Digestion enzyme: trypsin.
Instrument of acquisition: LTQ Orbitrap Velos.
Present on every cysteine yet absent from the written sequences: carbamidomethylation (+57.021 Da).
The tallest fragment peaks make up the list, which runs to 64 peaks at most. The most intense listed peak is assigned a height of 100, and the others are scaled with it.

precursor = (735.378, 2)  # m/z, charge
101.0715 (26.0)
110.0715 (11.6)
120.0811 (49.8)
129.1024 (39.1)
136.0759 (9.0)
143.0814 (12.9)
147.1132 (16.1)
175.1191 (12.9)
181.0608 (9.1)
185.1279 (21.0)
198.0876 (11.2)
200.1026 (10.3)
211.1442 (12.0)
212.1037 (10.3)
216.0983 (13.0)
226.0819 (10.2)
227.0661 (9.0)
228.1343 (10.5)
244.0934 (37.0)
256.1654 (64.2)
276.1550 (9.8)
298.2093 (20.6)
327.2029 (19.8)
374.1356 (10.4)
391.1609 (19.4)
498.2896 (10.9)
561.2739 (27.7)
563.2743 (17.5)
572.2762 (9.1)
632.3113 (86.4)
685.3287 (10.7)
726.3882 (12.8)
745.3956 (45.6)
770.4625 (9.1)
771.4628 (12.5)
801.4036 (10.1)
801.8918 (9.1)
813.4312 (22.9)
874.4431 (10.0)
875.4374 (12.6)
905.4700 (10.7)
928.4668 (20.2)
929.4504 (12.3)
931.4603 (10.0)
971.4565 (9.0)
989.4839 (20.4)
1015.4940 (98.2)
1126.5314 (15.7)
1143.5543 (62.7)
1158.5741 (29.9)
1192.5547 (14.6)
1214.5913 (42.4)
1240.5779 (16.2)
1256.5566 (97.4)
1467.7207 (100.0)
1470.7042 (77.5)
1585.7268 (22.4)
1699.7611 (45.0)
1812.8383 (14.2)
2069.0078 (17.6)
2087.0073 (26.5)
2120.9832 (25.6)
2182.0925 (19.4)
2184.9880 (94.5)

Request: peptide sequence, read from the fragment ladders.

Neutral precursor mass: 1468.741 Da, from m/z 735.378 at charge 2+.

Take water plus a proton (19.018) as the start and read the y series from the C-terminus:
y1 185.1279: +166.1101 = R(+10.01)
y2 298.2093: +113.0814 = L/I
y4 498.2896: +200.0803 = possibly A + E (order not shown)
y6 726.3882: +228.0986 = possibly D + L/I, or E + V, or M + P, or N + N (order not shown)
y7 813.4312: +87.0430 = S
y8 928.4668: +115.0356 = D
y9 1015.4940: +87.0272 = S
y10 1143.5543: +128.0603 = Q
y11 1214.5913: +71.0370 = A
Spacing between the final y ion and MH+: 255.16 = possibly R + V (order not shown)

b-ion series, N-terminus onward, starting at 1.007 (a proton):
b2 143.0814: +142.0741 = tentatively A + A
b3 256.1654: +113.0840 = L/I
b4 327.2029: +71.0375 = A

Reading, N- to C-terminus: (142.0741 Da)LAQSDS(228.0986 Da)(200.0803 Da)LR[+10.0083] (unresolved stretches are given as masses). L = Leu or Ile.

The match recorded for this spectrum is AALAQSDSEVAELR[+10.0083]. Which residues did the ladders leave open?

142.0741: AA, 142.074 by calculation
228.0986: EV, 228.111 by calculation
200.0803: AE, 200.080 by calculation
The peptide's calculated mass is 1468.740 Da.

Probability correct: 0.99
Peaks accounted for:
185.1279  y1
298.2093  y2
498.2896  y4
726.3882  y6
813.4312  y7
928.4668  y8
1015.4940  y9
1143.5543  y10
572.2762  y10(2+)
1214.5913  y11
143.0814  b2
256.1654  b3
327.2029  b4
1126.5314  y10-NH3
563.2743  y10-H2O(2+)
101.0715  immonium Q